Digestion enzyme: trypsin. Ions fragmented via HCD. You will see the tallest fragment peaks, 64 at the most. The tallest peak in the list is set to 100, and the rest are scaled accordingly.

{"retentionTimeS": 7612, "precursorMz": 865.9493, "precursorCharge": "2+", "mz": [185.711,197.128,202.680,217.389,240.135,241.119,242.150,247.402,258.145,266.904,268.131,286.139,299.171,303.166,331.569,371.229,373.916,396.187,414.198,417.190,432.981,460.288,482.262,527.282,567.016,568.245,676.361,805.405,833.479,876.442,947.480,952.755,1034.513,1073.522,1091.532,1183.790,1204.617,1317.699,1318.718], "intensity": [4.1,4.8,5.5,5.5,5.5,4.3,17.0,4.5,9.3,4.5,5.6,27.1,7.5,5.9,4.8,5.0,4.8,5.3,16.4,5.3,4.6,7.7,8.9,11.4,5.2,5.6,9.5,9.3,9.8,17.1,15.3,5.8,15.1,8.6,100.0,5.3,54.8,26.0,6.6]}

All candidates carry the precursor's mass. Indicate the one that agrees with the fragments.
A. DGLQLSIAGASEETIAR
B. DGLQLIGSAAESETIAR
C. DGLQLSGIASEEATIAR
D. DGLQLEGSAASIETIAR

Option B. Matched b and y ions stand at 8 for A, 12 for B, 8 for C and 6 for D.

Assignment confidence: 0.99
Assignments:
mz,ion
1091.53,y11
1204.62,y12
286.14,b3
1317.70,y13
876.44,y8
242.15,int LQ
414.20,b4
947.48,y9
1034.51,y10
527.28,b5
676.36,y6
258.15,a3
805.41,y7
1073.52,y11-H2O
460.29,y4
299.17,int GLQ
268.13,b3-H2O
396.19,b4-H2O
371.23,int LIGS